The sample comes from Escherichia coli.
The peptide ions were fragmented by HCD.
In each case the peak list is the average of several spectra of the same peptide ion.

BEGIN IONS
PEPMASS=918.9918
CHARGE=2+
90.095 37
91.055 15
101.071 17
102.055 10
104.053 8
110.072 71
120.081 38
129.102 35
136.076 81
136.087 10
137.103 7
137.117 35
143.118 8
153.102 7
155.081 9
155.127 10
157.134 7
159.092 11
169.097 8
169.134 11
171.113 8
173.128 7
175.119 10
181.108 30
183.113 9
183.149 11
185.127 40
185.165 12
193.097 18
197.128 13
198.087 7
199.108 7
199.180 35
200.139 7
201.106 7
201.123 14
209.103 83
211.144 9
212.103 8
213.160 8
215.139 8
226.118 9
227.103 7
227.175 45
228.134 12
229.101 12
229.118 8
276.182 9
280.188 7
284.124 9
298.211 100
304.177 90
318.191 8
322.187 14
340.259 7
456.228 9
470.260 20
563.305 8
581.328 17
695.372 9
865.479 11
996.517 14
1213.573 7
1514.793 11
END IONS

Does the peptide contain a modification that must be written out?
Yes. Present: a heavy SILAC label on R17.

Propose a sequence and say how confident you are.
LLIVDATDMGLNPGEIR(+10)
How sure: 99%
Also possible: nothing close

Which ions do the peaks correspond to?
y2 298.211, b2 227.175, y1 185.127, a2 199.180, y5 581.328, y9 996.517, y8 865.479, imm. E 102.055, y6 695.372, internal PGE 284.124, imm. M 104.053, b3 340.259